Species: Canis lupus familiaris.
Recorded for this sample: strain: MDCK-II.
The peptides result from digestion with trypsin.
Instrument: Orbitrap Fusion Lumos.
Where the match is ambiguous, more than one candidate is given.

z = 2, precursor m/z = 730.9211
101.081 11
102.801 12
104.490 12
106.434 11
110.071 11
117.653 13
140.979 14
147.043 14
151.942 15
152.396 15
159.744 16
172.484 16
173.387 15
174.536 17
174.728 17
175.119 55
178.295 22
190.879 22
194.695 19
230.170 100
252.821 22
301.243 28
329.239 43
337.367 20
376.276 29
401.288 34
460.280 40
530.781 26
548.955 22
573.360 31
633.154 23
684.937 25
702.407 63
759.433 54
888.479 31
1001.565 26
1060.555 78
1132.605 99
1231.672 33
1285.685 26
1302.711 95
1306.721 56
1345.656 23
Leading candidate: [TMT6plex]-VMLETQELLR - 0.99
Elemental formula: C61[13C]4H114N15[15N]O19S | Calculated monoisotopic mass: 1459.8271 Da | Mass error: +0.3 ppm | Bonds covered: 6 of 9 | Protein: Partitioning defective 3 homolog (PARD3, A0A8C0Q0U3) | Residues whose order the peaks leave open: T5-E7
Fragment annotation:
- 175.119: y1
- 230.170: whole tag
- 301.243: a1
- 329.239: b1
- 401.288: y3
- 460.280: b2
- 573.360: b3
- 702.407: b4
- 759.433: y6
- 888.479: y7
- 1001.565: y8
- 1060.555: b7
- 1132.605: y9